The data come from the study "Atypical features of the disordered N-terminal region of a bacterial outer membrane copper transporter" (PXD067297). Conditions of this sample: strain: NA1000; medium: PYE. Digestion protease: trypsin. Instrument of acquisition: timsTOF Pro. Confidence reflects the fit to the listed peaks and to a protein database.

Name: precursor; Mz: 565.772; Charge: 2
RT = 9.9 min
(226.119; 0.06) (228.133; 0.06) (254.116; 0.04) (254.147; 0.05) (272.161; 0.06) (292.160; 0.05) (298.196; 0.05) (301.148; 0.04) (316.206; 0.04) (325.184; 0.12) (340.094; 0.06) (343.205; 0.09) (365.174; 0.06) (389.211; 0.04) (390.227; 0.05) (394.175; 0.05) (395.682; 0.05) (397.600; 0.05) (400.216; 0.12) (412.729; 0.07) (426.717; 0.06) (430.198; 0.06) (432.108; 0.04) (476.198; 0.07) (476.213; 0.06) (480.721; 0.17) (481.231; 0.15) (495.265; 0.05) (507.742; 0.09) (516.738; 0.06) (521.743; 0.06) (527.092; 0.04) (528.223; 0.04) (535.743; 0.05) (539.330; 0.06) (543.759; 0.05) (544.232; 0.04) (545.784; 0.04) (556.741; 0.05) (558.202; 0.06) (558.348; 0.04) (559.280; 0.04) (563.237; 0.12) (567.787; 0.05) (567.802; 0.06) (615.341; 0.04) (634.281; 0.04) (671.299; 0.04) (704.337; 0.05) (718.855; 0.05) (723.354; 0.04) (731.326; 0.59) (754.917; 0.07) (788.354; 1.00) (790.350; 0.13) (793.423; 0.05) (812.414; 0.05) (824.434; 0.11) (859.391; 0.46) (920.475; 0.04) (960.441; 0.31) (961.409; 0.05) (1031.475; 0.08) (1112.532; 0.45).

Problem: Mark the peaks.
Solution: [(476.213, "y4"), (563.237, "y5 +S"), (634.281, "y6 +A"), (731.326, "y7 +P"), (788.354, "y8 +G"), (859.391, "y9 +A"), (430.198, "y9(2+)"), (960.441, "y10 +T"), (480.721, "y10(2+)"), (1031.475, "y11 +A"), (272.161, "b3 +VAT"), (400.216, "b5 +AG"), (254.147, "b3-18"), (325.184, "b4-18"), (226.119, "int. AGP"), (301.148, "int. ATAG")]

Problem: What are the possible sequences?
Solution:
1. VATAGPASDGER: firm

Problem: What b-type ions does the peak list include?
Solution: b3 and b5.

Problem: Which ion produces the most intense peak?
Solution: The peak at m/z 788.354 is y8: the last 8 residues (GPASDGER), charge 1+.